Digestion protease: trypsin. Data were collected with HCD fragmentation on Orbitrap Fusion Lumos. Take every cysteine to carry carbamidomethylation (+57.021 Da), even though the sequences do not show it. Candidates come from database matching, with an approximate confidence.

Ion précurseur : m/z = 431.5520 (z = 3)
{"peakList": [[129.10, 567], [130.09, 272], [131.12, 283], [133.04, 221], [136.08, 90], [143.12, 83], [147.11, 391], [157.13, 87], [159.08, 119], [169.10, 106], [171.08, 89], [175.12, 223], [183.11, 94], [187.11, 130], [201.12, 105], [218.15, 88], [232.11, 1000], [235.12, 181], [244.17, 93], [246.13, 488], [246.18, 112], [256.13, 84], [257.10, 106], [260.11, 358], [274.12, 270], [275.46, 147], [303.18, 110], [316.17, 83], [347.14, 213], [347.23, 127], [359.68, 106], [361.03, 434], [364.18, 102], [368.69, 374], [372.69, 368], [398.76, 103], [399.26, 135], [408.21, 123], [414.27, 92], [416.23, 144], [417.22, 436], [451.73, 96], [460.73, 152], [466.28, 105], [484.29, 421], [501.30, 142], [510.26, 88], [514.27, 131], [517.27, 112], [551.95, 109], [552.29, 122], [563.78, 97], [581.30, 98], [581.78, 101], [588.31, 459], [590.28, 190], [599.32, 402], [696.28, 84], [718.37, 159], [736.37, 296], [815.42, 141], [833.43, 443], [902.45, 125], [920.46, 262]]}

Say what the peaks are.
147.11 y1 +K, 246.18 y2 +V, 347.23 y3 +T, 484.29 y4 +H, 599.32 y5 +N[Deamidated], 736.37 y6 +H, 368.69 y6(2+), 833.43 y7 +P, 417.22 y7(2+), 920.46 y8 +S, 460.73 y8(2+), 590.28 y10(2+) +CV, 274.12 b2 +IC, 129.10 y1-H2O, 130.09 y1-NH3, 466.28 y4-H2O, 581.30 y5-H2O, 718.37 y6-H2O, 359.68 y6-H2O(2+), 815.42 y7-H2O, 408.21 y7-H2O(2+), 902.45 y8-H2O, 451.73 y8-H2O(2+), 246.13 a2, 169.10 internal VS-H2O, 183.11 internal TV-H2O, 187.11 internal VS, 201.12 internal TV, 232.11 internal CV-CO, 235.12 internal PH, 260.11 internal CV, 347.14 internal CVS, 133.04 imm. C(cam)

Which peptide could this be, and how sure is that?
1) ICVSPHN[Deamidated]HTVK (prob. 99%)

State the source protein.
C-C motif chemokine 28 (CCL28, Q9NRJ3), residues 72 to 82.

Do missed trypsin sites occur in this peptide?
No site was missed.

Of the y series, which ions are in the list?
y1, y2, y3, y4, y5, y6, y7, y8 and y10.

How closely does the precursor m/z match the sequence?
Calculation gives m/z 431.5520, hence an error of -0.1 ppm.